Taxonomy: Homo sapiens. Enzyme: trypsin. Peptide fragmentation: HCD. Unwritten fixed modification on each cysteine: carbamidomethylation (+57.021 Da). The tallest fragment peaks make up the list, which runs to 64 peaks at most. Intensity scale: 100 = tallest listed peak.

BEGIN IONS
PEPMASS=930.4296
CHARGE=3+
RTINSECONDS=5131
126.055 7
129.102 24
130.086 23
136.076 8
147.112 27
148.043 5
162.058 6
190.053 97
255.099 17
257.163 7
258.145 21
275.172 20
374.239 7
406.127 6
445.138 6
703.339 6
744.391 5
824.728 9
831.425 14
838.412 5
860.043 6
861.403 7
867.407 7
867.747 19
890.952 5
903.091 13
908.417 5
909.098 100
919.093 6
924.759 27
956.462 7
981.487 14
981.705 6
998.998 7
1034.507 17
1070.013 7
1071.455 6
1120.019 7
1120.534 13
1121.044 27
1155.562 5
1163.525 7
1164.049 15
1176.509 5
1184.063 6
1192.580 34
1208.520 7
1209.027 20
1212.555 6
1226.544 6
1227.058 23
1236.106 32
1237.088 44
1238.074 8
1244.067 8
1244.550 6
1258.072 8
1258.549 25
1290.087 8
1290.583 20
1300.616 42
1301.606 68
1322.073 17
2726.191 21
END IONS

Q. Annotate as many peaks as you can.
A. 147.112 y1, 275.172 y2, 374.239 y3, 890.952 y14^2, 998.998 y16^2, 1034.507 y17^2, 1070.013 y18^2, 1120.534 y19^2, 1164.049 y20^2, 1192.580 y21^2, 1236.106 y22^2, 1300.616 y23^2, 867.407 y23^3, 190.053 b1, 406.127 b3, 861.403 b16^2, 1208.520 b21^2, 1258.072 b22^2, 1322.073 b23^2, 129.102 y1-H2O, 130.086 y1-NH3, 257.163 y2-H2O, 258.145 y2-NH3, 1155.562 y20-NH3^2, 1184.063 y21-NH3^2, 255.099 b2-CH4SO, 445.138 b4-H2O, 162.058 a1, 909.098 precursor-CH4SO^3, 924.759 precursor-NH3^3, 136.076 immonium Y, 867.747 y23^3 M+1, 1121.044 y19^2 M+1

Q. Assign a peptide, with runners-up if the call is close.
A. {"[Acetyl]-M[Oxidation]ESGSTAASEEARSLRECELYVQK": 0.99}